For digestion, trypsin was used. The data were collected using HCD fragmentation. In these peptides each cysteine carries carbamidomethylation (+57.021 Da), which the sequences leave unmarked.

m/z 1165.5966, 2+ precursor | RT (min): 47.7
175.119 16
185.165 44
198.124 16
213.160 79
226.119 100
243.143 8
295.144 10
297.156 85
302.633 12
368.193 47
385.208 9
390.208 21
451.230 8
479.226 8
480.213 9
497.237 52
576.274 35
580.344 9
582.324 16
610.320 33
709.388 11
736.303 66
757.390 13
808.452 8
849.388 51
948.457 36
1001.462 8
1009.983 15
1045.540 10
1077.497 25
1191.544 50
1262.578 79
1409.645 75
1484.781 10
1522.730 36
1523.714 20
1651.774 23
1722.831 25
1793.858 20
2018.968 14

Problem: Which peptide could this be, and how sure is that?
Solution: LVVPQAAELFANEVICGENTR
Assignment confidence: confident, 99%

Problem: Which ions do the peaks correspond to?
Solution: {"175.119": "y1", "390.208": "y3", "576.274": "y5", "736.303": "y6", "849.388": "y7", "948.457": "y8", "1077.497": "y9", "1191.544": "y10", "1262.578": "y11", "1409.645": "y12", "1522.730": "y13", "1651.774": "y14", "1793.858": "y16", "2018.968": "y18", "1009.983": "y18(2+)", "213.160": "b2", "808.452": "b8", "1001.462": "y18-NH3(2+)", "185.165": "a2", "198.124": "int PQ-CO", "226.119": "int PQ", "297.156": "int PQA", "368.193": "int PQAA", "385.208": "int AAEL", "497.237": "int PQAAE", "610.320": "int PQAAEL"}

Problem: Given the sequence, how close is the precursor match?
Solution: From the calculated m/z, 1165.5941, an error of +2.2 ppm follows.

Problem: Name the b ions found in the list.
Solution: b2 and b8.